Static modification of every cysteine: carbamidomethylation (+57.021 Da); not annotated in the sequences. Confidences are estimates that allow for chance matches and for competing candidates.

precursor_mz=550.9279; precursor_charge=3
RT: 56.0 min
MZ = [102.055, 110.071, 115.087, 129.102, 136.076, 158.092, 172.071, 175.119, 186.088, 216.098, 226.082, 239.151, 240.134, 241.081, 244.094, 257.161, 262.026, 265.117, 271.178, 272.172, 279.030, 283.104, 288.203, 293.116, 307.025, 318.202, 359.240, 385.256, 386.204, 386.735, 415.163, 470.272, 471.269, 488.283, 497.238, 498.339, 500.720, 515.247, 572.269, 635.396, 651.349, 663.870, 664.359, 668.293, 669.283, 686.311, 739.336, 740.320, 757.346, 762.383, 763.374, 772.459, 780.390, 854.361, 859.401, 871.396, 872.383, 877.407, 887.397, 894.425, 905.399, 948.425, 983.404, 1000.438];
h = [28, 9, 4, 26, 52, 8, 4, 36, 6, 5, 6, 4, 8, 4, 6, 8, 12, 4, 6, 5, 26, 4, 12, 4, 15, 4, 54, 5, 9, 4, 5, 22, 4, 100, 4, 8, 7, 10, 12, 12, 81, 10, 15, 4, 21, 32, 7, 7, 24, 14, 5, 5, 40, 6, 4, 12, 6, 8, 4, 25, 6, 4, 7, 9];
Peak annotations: 175.12 = y1 +R, 288.20 = y2 +L, 359.24 = y3 +A, 488.28 = y4 +E, 651.35 = y5 +Y, 780.39 = y6 +E, 894.43 = y7 +N, 257.16 = b2 +KQ, 386.20 = b3 +E, 515.25 = b4 +E, 572.27 = b5 +G, 686.31 = b6 +N, 757.35 = b7 +A, 871.40 = b8 +N, 1000.44 = b9 +E, 500.72 = b9(2+), 158.09 = y1-17, 271.18 = y2-17, 470.27 = y4-18, 762.38 = y6-18, 877.41 = y7-17, 239.15 = b2-18, 240.13 = b2-17, 497.24 = b4-18, 669.28 = b6-17, 739.34 = b7-18, 740.32 = b7-17, 854.36 = b8-17, 983.40 = b9-17, 172.07 = int. GN, 186.09 = int. NA, 216.10 = int. NE-28, 226.08 = int. NE-18, 244.09 = int. NE, 265.12 = int. EY-28, 293.12 = int. EY, 102.06 = immonium E, 136.08 = immonium Y
Putative peptide: KQEEGNANEYEALR
Reliability: 99%
Molecular formula: C68H107N21O27 | Theoretical neutral mass: 1649.7645 Da | Matched intensity: 77% | Bond coverage: 12 of 13 | Protein: Methyltransferase OMS1, mitochondrial (OMS1, Q06668) | Protein's organism: Saccharomyces cerevisiae | Observed mass: 1649.762 Da | Order not shown by the fragments: K1-Q2

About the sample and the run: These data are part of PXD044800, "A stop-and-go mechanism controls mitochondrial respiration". Biological source: Saccharomyces cerevisiae. Conditions of this sample: material: mitochondria. Peptides were generated by digestion with trypsin. For these measurements the instrument was Orbitrap Exploris 480.